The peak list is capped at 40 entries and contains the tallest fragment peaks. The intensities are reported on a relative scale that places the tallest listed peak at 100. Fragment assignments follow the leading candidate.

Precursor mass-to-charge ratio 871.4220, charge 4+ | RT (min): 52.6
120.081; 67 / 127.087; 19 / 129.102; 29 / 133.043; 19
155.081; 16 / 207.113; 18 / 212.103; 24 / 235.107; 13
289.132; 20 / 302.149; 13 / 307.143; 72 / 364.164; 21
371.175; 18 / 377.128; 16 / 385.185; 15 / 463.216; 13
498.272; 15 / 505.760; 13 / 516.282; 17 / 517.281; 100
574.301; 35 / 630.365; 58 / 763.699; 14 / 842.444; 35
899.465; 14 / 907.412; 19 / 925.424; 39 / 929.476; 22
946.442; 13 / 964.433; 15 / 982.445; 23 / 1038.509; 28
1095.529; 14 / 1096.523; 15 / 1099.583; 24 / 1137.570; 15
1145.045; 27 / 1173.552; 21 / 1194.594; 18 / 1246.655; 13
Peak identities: 307.143 y2, 517.281 y4, 630.365 y5, 842.444 y7, 929.476 y8, 1099.583 y10, 1246.655 y11, 946.442 y15²⁺, 1096.523 y18²⁺, 1145.045 y19²⁺, 763.699 y19³⁺, 1173.552 y20²⁺, 235.107 b2, 925.424 b8, 463.216 b8²⁺, 1038.509 b9, 1137.570 b10, 1194.594 b11, 129.102 y1-H2O, 289.132 y2-H2O, 377.128 b3-H2O, 907.412 b8-H2O, 207.113 a2, 127.087 internal PG-CO, 155.081 internal PG, 212.103 internal PN, 302.149 internal PGF, 371.175 internal PIC(+57.02), 516.282 internal PGFTI, 120.081 F immonium, 133.043 C(cam) immonium
Top hit: FSC(+57.02)KPGFTIVGPNSVQC(+57.02)YH(+57.02)FGLSPDLPIC(+57.02)K (35%); or another sequence or form (65%)

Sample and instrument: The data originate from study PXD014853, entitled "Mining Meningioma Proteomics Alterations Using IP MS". The origin of the sample is Homo sapiens. Proteolysis was carried out with trypsin. Instrument: Q Exactive, HCD.